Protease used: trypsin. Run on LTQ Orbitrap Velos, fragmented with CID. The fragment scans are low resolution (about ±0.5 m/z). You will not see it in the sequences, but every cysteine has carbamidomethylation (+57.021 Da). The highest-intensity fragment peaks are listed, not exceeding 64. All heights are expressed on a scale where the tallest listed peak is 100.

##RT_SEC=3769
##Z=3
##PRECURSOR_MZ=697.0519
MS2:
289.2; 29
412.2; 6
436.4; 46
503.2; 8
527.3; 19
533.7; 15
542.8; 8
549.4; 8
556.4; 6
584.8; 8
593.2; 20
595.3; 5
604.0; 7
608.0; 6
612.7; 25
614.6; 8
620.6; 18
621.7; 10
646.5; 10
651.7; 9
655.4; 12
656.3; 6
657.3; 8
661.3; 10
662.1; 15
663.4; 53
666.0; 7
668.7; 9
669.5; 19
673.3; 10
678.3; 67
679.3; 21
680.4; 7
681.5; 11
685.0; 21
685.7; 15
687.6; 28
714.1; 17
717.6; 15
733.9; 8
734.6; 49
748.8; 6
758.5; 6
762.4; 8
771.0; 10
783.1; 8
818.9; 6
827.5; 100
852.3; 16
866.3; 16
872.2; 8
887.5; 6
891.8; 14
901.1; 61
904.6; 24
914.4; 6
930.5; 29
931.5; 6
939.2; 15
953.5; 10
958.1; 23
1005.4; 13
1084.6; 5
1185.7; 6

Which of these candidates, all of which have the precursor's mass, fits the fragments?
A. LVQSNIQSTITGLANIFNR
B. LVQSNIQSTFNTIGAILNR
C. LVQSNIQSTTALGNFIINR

A
Matched b and y ion counts: 14 for A, 5 for B and 6 for C.

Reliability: high
Identified fragments: 289.2 y2; 436.4 y3; 503.2 y9 2+; 542.8 b10 2+; 549.4 y4; 646.5 y5-NH3; 655.4 b6; 656.3 b6 isotope; 663.4 y5; 669.5 b13-H2O 2+; 678.3 b13 2+; 714.1 b14 2+; 734.6 y6; 771.0 b15 2+; 827.5 b16 2+; 887.5 y8-NH3; 901.1 b17 2+; 904.6 y8; 939.2 y17 2+; 958.1 b18 2+; 1084.6 b10; 1185.7 b11